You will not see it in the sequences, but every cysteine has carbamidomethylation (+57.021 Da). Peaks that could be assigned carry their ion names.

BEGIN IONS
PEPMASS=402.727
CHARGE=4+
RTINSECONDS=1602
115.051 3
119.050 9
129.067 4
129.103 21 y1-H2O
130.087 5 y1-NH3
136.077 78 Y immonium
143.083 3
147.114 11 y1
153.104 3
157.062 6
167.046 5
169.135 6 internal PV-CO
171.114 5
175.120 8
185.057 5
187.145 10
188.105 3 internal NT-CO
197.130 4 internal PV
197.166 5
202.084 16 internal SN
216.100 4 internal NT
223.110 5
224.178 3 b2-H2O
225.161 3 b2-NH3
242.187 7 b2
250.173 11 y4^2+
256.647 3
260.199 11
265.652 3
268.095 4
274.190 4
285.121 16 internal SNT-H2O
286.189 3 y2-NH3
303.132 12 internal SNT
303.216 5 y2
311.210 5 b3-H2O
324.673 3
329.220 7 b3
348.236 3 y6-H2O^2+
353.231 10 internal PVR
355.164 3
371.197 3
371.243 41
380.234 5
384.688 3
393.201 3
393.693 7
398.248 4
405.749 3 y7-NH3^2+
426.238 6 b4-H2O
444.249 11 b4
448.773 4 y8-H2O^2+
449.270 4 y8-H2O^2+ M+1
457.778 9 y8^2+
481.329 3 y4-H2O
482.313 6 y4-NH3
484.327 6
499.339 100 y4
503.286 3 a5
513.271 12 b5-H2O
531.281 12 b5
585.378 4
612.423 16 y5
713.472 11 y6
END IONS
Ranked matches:
1. KLSDSYSNTLPVRK (confidence 0.99)
Modified residues: none
Intensity explained: 71%
Bonds covered: 10 of 13
Neutral mass: 1606.879 Da

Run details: Sample source (organism): Homo sapiens. Acquired with HCD fragmentation.